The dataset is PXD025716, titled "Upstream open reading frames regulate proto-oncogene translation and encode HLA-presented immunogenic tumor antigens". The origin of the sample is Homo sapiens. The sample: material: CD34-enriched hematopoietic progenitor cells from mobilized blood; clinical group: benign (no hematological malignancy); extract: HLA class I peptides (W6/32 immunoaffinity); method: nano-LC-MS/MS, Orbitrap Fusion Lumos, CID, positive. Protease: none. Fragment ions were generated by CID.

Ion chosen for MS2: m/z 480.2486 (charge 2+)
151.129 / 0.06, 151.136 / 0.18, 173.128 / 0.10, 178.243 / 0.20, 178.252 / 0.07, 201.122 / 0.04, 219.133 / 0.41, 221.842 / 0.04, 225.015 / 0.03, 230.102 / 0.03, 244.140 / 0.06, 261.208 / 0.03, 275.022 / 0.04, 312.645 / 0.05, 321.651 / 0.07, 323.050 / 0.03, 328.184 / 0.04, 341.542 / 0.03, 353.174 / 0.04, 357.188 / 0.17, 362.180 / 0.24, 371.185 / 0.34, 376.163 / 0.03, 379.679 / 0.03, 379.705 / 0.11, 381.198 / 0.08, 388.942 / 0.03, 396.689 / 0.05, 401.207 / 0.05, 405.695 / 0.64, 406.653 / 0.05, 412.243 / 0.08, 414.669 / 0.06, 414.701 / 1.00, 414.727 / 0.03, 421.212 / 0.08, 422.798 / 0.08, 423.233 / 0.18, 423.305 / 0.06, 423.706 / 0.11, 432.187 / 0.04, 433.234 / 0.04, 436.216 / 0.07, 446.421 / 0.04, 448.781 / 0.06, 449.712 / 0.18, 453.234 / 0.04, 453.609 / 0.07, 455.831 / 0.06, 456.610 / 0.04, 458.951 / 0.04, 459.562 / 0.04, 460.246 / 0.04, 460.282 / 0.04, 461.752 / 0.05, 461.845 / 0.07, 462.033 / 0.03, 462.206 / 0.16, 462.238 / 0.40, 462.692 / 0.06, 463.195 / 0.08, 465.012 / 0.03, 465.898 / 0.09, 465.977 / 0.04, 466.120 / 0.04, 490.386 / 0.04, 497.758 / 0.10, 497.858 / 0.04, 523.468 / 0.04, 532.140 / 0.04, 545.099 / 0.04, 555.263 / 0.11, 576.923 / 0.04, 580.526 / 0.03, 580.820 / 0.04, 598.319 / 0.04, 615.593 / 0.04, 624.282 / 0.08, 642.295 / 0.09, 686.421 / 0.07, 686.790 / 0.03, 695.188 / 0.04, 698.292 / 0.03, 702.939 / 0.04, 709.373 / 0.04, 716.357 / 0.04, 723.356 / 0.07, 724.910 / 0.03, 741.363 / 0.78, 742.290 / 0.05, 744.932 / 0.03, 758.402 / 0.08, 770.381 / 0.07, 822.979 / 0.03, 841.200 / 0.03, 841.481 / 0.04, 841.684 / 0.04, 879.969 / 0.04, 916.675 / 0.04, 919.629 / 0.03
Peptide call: SRHSSSVSL
Conf.: very high
Theoretical neutral mass: 958.4832 Da; Explained intensity: 44%; Bond coverage: 6 of 8; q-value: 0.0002; Protein: SLAIN motif-containing protein 1 (SLAIN1, Q8ND83); Position in protein: 297-305; Taxon: Homo sapiens; Measured neutral mass: 958.483 Da; Order not shown by the fragments: S1-R2
Annotated peaks: y2-H2O (201.122), y2 (219.133), b2 (244.140), b6-H2O(2+) (312.645), b6(2+) (321.651), b7-H2O(2+) (362.180), b7(2+) (371.185), b3 (381.198), b8-H2O(2+) (405.695), b8(2+) (414.701), b5 (555.263), b6-H2O (624.282), b6 (642.295), y7 (716.357), b7-H2O (723.356), b7 (741.363)